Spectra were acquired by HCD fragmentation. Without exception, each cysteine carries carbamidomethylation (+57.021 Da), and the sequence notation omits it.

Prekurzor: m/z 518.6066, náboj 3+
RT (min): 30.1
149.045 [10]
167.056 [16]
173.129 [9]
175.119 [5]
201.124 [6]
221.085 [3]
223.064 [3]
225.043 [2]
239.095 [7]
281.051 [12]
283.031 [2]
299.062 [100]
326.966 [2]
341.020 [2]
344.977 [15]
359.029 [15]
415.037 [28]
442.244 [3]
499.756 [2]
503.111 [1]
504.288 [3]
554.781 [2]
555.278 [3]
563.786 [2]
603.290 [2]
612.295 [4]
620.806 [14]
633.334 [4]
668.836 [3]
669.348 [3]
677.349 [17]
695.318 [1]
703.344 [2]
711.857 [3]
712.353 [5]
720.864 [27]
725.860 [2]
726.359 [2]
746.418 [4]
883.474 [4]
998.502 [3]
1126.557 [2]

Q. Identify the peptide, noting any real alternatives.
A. LSLNQDHLENSKR
Est. probability: 99%

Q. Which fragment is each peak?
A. [(173.129, "a2"), (175.119, "y1"), (201.124, "b2"), (442.244, "y7(2+)"), (499.756, "y8(2+)"), (504.288, "y4"), (554.781, "y9-18(2+)"), (563.786, "y9(2+)"), (612.295, "y10-17(2+)"), (620.806, "y10(2+)"), (633.334, "y5"), (668.836, "y11-17(2+)"), (677.349, "y11(2+)"), (711.857, "y12-18(2+)"), (712.353, "y12-17(2+)"), (720.864, "y12(2+)"), (746.418, "y6"), (883.474, "y7"), (998.502, "y8"), (1126.557, "y9")]

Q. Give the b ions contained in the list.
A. b2.

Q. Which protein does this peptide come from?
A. Grainyhead-like protein 2 homolog (GRHL2, Q6ISB3), residues 124 to 136.

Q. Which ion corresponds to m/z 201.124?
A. m/z 201.124 is due to b2, that is, the first 2 residues (LS), charge 1+.

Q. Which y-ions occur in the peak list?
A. y1, y4, y5, y6, y7, y8, y9, y10, y11 and y12.